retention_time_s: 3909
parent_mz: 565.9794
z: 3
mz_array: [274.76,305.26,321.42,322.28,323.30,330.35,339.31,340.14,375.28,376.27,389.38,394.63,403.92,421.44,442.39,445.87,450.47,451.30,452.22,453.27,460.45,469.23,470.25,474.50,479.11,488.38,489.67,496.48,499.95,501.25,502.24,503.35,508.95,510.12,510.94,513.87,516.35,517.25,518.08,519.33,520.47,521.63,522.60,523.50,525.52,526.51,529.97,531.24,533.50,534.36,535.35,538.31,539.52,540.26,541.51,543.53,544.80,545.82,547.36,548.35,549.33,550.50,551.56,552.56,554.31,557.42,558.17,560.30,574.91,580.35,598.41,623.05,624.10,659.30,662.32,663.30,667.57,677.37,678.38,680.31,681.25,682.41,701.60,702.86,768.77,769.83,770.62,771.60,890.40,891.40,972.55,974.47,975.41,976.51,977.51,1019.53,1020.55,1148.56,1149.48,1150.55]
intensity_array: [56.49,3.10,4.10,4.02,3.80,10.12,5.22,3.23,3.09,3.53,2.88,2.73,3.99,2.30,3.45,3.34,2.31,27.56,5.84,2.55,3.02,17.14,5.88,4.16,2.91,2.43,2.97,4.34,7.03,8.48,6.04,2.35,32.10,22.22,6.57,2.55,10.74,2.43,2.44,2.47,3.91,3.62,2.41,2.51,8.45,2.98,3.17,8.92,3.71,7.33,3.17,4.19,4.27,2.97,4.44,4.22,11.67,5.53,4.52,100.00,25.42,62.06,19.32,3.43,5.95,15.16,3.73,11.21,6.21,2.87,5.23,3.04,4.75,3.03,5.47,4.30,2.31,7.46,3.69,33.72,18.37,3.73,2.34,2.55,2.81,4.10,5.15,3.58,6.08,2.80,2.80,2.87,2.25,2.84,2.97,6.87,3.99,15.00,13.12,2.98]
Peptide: LGHGDTVPLEEPK[TMTpro] [firm, 99%]
Chemical formula: C69[13C]7H123N17[15N]2O24
Theoretical neutral mass: 1694.9164 Da
Share of listed intensity explained: 46%
Backbone bonds with an ion: 5 of 12
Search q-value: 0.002
Species: Homo sapiens
Explained peaks:
274.76 → y2++
451.30 → y1
501.25 → b10-H2O++
508.95 → y6++
531.24 → y2-NH3
548.35 → y2
549.33 → y2 iso1
560.30 → precursor-H2O+++
677.37 → y3
678.38 → y3 iso1
680.31 → b7
681.25 → b7 iso1
890.40 → b9
891.40 → b9 iso1
1019.53 → b10
1020.55 → b10 iso1
1148.56 → b11
1149.48 → b11 iso1

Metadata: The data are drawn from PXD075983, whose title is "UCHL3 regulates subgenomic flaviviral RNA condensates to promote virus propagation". Origin (species): Homo sapiens. Experimental condition: strain: HEK293; material: streptavidin pulldown of cell lysate; extract: biotinylated proteins (BASU proximity labelling, streptavidin enrichment); mixed conditions: ZIKV sfRNA-BoxB or control RNA motif, Zika virus or mock infection. Cleaved with trypsin. These are CID spectra acquired on Q Exactive HF. Fragments were measured at unit resolution, so match them within 0.5 m/z.